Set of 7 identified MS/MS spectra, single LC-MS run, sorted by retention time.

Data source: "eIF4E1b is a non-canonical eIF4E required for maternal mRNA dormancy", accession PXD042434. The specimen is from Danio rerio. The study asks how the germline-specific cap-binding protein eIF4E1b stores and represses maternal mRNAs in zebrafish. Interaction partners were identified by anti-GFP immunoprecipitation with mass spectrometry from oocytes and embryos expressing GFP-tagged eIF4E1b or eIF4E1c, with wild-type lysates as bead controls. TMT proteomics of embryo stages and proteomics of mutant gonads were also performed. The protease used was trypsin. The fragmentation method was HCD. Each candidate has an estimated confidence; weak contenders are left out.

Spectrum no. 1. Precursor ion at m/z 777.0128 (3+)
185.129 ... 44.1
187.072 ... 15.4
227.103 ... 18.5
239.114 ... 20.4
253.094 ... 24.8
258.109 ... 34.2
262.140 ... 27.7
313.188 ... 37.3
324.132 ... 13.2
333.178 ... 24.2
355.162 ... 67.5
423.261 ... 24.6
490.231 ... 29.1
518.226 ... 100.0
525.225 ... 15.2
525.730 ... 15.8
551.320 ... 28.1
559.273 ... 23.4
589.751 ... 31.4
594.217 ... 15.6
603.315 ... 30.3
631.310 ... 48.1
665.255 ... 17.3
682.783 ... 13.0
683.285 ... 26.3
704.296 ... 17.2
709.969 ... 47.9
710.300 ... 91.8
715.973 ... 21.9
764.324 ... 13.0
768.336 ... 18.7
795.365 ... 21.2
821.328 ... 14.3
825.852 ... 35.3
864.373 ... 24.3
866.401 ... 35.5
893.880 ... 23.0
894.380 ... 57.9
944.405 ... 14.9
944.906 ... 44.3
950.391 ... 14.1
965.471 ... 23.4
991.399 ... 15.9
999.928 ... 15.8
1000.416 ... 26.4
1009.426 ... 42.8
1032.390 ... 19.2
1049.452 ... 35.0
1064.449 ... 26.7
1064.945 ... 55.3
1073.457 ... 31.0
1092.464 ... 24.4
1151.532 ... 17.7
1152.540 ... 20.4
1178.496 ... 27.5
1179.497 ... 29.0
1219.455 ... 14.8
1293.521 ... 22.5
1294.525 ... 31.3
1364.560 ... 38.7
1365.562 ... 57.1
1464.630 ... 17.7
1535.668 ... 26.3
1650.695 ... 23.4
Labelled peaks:
262.140 → y2 +DK
333.178 → y3 +A
559.273 → y5 +PE
864.373 → y7 +C[+45.9877]R
1049.452 → y9 +GQ
525.225 → y9(2+)
1178.496 → y10 +E
589.751 → y10(2+)
1293.521 → y11 +D
1364.560 → y12 +A
682.783 → y12(2+)
893.880 → y16(2+)
944.405 → y17(2+) +T
185.129 → b2 +AI
313.188 → b3 +Q
795.365 → b7
866.401 → b8 +A
965.471 → b9 +V
1151.532 → b11 +AD
999.928 → y18-H2O(2+)
1000.416 → y18-NH3(2+)
1064.449 → y19-NH3(2+)
324.132 → internal-HDA
525.730 → y9(2+) iso1
1064.945 → y19-NH3(2+) iso1
1152.540 → b11 iso1
1179.497 → y10 iso1
1294.525 → y11 iso1
1365.562 → y12 iso1
Best hit: AIQETHDAVADEGQC[+45.9877]RPEADK
Certainty: fairly confident, 90%

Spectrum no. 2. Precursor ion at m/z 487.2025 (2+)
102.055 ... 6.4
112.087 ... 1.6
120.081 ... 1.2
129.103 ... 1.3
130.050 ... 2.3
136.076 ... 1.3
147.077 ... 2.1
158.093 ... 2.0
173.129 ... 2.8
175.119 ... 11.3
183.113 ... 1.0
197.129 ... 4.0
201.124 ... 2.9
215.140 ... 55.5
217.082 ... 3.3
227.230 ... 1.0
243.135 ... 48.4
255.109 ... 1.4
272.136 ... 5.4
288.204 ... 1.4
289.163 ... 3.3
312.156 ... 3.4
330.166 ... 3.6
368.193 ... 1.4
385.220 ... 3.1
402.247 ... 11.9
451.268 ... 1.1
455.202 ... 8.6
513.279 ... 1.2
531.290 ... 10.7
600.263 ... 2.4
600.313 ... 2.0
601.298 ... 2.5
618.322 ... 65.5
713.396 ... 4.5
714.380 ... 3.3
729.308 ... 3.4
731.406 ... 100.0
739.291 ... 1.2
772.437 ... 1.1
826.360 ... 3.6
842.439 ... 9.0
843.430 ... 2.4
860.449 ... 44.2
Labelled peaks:
175.119 → y1 +R
288.204 → y2 +I
451.268 → y3 +Y
600.263 → y4 +C[+45.9877]
729.308 → y5 +E
826.360 → y6 +P
158.093 → y1-NH3
455.202 → p-CH4SO(2+)
102.055 → immonium E
112.087 → immonium R-NH3
136.076 → immonium Y
Best hit: M[+15.9949]PEC[+45.9877]YIR
Certainty: fairly confident, 90%
Another precursor seems to contribute: IEISELNR/2 at m/z 487.27, with b2 243.135, y2 289.163, y3 402.247, y4 531.290, y5 618.322, y6 731.406, y7 860.449

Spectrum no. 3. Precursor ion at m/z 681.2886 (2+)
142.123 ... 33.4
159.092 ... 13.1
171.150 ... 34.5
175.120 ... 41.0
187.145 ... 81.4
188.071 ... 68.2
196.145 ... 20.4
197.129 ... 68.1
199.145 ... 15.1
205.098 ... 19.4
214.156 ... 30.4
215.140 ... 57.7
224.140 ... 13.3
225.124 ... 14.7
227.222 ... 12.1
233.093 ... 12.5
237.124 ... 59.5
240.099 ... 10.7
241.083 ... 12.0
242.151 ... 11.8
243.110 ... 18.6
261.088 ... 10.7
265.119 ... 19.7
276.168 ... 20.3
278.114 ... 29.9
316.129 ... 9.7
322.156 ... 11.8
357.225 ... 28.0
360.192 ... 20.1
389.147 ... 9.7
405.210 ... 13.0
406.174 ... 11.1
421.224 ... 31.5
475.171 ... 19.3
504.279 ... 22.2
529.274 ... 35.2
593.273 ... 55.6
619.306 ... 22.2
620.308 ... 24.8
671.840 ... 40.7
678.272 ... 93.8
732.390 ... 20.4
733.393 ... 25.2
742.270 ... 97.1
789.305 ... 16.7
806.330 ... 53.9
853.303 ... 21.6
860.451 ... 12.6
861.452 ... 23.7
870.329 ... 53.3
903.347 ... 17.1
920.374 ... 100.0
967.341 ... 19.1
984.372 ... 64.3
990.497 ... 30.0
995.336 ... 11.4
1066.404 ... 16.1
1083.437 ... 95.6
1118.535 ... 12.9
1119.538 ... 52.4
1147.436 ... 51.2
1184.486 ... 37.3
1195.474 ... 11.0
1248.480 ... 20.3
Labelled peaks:
175.120 → y1 +R
322.156 → y2 +M[+15.9949]
421.224 → y3 +V
593.273 → y5 +GD
742.270 → y6 +C[+45.9877]
870.329 → y7 +Q
984.372 → y8 +N
1147.436 → y9 +Y
1248.480 → y10 +T
215.140 → b2 +IT
620.308 → b5 +YNQ
357.225 → y3-CH4SO
529.274 → y5-CH4SO
678.272 → y6-CH4SO
806.330 → y7-CH4SO
853.303 → y7-NH3
920.374 → y8-CH4SO
967.341 → y8-NH3
1083.437 → y9-CH4SO
1184.486 → y10-CH4SO
197.129 → b2-H2O
360.192 → b3-H2O
187.145 → a2
406.174 → internal-YNQ
Best hit: ITYNQC[+45.9877]GDVM[+15.9949]R
Certainty: fairly confident, 90%

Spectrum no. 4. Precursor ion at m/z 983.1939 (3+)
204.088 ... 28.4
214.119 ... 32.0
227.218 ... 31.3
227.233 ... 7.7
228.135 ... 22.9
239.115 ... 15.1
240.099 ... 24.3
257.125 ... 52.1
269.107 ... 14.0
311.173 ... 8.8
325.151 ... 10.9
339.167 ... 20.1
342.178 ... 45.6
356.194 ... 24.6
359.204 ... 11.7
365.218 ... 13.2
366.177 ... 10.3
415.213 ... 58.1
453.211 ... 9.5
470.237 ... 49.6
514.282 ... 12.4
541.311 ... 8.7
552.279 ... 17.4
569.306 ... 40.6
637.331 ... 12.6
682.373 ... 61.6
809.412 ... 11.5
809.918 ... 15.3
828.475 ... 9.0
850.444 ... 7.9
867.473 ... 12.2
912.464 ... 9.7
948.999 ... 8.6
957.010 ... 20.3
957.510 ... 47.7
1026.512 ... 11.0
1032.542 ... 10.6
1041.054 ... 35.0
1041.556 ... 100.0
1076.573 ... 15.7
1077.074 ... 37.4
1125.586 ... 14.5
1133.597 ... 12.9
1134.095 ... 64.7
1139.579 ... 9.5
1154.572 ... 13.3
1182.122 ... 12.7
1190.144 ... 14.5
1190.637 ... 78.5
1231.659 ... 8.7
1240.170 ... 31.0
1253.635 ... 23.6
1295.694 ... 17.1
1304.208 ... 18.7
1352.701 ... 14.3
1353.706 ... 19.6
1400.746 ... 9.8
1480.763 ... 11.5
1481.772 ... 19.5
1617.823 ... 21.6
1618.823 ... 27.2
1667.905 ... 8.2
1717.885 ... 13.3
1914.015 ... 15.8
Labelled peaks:
415.213 → y3 +HMK
514.282 → y4 +V
682.373 → y6 +PA
912.464 → y8 +TE
1026.512 → y9 +N
1154.572 → y10 +Q
1253.635 → y11 +V
1352.701 → y12 +V
1480.763 → y13 +Q
1617.823 → y14 +H
809.412 → y14(2+)
957.010 → y17(2+) +PVV
1041.054 → y19(2+) +PA
1076.573 → y20(2+) +A
1190.144 → y22(2+) +IN
214.119 → b2 +NV
342.178 → b3 +Q
470.237 → b4 +Q
569.306 → b5 +V
867.473 → b8 +INA
1133.597 → b21(2+)
1182.122 → b22(2+) +P
1032.542 → y19-NH3(2+)
325.151 → b3-NH3
453.211 → b4-NH3
552.279 → b5-NH3
850.444 → b8-NH3
541.311 → a5
228.135 → internal-VQ
257.125 → internal-QQ
269.107 → internal-HM
356.194 → internal-VQQ
365.218 → internal-PAPV
809.918 → y14(2+) iso1
1077.074 → y20(2+) iso1
1353.706 → y12 iso1
1481.772 → y13 iso1
1618.823 → y14 iso1
Best hit: NVQQVINAPAPVVHQVVQNTEPAVHMK
Certainty: confident, 99%

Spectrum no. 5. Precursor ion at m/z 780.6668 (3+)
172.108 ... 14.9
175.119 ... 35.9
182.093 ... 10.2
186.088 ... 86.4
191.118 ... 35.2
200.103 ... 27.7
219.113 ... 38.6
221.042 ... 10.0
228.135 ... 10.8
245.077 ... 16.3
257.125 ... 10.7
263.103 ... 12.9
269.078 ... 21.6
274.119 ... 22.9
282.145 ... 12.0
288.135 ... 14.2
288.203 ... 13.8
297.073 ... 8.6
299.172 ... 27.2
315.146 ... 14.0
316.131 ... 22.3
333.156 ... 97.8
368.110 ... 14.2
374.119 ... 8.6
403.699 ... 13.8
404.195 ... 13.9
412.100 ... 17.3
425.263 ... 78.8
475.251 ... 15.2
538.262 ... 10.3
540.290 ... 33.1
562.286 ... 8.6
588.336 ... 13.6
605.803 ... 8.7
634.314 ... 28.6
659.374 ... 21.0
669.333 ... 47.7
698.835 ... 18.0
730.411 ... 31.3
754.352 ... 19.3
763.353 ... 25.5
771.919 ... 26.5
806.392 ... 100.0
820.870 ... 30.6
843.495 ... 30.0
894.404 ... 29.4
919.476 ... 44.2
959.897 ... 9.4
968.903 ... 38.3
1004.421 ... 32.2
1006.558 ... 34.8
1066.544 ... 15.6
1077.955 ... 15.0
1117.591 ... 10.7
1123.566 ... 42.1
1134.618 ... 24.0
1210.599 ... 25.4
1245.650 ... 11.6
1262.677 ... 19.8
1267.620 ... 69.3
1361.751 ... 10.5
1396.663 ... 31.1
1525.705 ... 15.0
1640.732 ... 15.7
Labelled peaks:
175.119 → y1 +R
288.203 → y2 +L
425.263 → y3 +H
540.290 → y4 +D
669.333 → y5 +E
806.392 → y6 +H
403.699 → y6(2+)
919.476 → y7 +I
1066.544 → y8 +F
1123.566 → y9 +G
562.286 → y9(2+)
1210.599 → y10 +S
605.803 → y10(2+)
1267.620 → y11 +G
634.314 → y11(2+)
1396.663 → y12 +E
698.835 → y12(2+)
1525.705 → y13 +E
763.353 → y13(2+)
1640.732 → y14 +D
820.870 → y14(2+)
894.404 → y15(2+) +F
968.903 → y16(2+) +C[+45.9877]
1004.421 → y17(2+) +A
1077.955 → y18(2+) +F
186.088 → b2 +NA
333.156 → b3 +F
404.195 → b4 +A
754.352 → y13-H2O(2+)
959.897 → y16-H2O(2+)
315.146 → b3-H2O
316.131 → b3-NH3
191.118 → internal-AF-CO
219.113 → internal-AF
221.042 → internal-AC[+45.9877]
245.077 → internal-DE
263.103 → internal-FD
269.078 → internal-C[+45.9877]F-CO
297.073 → internal-C[+45.9877]F
368.110 → internal-FAC[+45.9877]
374.119 → internal-DEE
412.100 → internal-C[+45.9877]FD
Best hit: NAFAC[+45.9877]FDEEGSGFIHEDHLR
Certainty: fairly confident, 90%
Another precursor seems to contribute: QAVQQYLAAIEQAK/2 at m/z 780.93, with b2 200.103, b3 299.172, y4 475.251, y5 588.336, y6 659.374, y7 730.411, y8 843.495, y9 1006.558, y10 1134.618, y11 1262.677, y12 1361.751

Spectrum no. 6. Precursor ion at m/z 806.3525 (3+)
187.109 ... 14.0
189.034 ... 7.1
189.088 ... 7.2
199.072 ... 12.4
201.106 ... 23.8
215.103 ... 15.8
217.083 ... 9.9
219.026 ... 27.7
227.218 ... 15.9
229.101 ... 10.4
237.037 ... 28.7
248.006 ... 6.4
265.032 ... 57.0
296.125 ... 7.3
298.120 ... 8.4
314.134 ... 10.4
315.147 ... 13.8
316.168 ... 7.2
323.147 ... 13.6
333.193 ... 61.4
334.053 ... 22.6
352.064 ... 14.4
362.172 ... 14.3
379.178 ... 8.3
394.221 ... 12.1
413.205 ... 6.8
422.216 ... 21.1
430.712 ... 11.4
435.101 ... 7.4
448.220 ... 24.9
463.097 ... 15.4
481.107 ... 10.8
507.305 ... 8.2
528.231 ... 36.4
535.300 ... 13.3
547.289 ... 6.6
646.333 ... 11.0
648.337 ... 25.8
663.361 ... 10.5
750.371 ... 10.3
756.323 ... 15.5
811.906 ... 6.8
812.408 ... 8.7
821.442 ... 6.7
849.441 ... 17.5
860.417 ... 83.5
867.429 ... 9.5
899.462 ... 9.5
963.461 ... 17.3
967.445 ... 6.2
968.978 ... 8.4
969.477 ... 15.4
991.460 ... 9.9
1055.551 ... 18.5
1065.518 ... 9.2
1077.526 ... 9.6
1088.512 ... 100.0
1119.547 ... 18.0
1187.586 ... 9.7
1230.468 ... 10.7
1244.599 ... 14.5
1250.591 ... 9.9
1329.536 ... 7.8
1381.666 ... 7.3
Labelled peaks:
333.193 → y2 +WK
448.220 → y3 +D
547.289 → y4 +V
648.337 → y5 +T
860.417 → y7 +PD
430.712 → y7(2+)
991.460 → y8 +M
1088.512 → y9 +P
1187.586 → y10 +V
1244.599 → y11 +G
1381.666 → y12 +H
811.906 → y15(2+) +LGA
968.978 → y17(2+) +WQ
265.032 → b2 +C[+45.9877]D
352.064 → b3 +S
481.107 → b4 +E
1230.468 → b11
1329.536 → b12 +V
316.168 → y2-NH3
867.429 → y16-NH3(2+)
334.053 → b3-H2O
463.097 → b4-H2O
237.037 → a2
187.109 → internal-VD-CO
189.088 → internal-SE-CO
199.072 → internal-SE-H2O
201.106 → internal-PM-CO
215.103 → internal-VD
217.083 → internal-SE
229.101 → internal-PM
296.125 → internal-PDT-H2O
314.134 → internal-PDT
315.147 → internal-WQ
323.147 → internal-GAHG
413.205 → internal-PDTV
528.231 → internal-PDTVD
812.408 → y15(2+) iso1
969.477 → y17(2+) iso1
Best hit: C[+45.9877]DSEWQLGAHGVPMPDTVDWK
Certainty: fairly confident, 90%

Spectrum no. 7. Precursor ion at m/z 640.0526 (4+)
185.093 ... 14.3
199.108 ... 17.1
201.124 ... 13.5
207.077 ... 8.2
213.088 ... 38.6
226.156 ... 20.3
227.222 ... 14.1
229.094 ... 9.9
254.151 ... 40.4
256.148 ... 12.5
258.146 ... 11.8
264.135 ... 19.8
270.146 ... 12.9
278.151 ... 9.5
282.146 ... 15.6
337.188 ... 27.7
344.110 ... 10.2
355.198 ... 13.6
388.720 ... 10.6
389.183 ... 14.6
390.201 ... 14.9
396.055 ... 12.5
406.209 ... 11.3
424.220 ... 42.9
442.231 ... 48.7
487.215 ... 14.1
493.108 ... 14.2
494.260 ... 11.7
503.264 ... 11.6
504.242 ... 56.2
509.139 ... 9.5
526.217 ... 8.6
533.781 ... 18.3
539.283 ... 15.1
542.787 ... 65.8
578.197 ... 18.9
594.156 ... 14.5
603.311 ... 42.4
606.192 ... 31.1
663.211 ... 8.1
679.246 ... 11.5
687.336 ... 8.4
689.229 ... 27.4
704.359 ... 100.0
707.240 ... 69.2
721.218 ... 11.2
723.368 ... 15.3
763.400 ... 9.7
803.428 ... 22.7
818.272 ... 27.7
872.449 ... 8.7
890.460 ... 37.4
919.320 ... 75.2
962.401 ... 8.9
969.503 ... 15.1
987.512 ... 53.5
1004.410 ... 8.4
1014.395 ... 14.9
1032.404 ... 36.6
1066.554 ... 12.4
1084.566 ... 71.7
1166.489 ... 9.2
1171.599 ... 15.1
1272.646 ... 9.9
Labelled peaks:
390.201 → y3 +NEK
504.242 → y4 +N
603.311 → y5 +V
704.359 → y6 +T
803.428 → y7 +V
890.460 → y8 +S
987.512 → y9 +P
494.260 → y9(2+)
1084.566 → y10 +P
542.787 → y10(2+)
1171.599 → y11 +S
1272.646 → y12 +T
763.400 → y15(2+) +PGV
199.108 → b2 +TP
594.156 → b5 +PC[+45.9877]C[+45.9877]
707.240 → b6 +L
919.320 → b8 +PD
1032.404 → b9 +I
258.146 → y2-H2O
487.215 → y4-NH3
687.336 → y6-NH3
872.449 → y8-H2O
969.503 → y9-H2O
1066.554 → y10-H2O
533.781 → y10-H2O(2+)
278.151 → b3-H2O
689.229 → b6-H2O
1014.395 → b9-H2O
679.246 → a6
1004.410 → a9
185.093 → internal-SP
201.124 → internal-VT
213.088 → internal-PD
229.094 → internal-NN
254.151 → internal-PGV
264.135 → internal-SPP-H2O
282.146 → internal-SPP
344.110 → internal-PPC[+45.9877]
355.198 → internal-PGVT
396.055 → internal-PC[+45.9877]C[+45.9877]
442.231 → internal-PGVTS
493.108 → internal-PPC[+45.9877]C[+45.9877]
509.139 → internal-PC[+45.9877]C[+45.9877]L
539.283 → internal-PGVTSP
606.192 → internal-PPC[+45.9877]C[+45.9877]L
721.218 → internal-PC[+45.9877]C[+45.9877]LPD
Best hit: TPPC[+45.9877]C[+45.9877]LPDIPGVTSPPSVTVNNEK
Certainty: fairly confident, 90%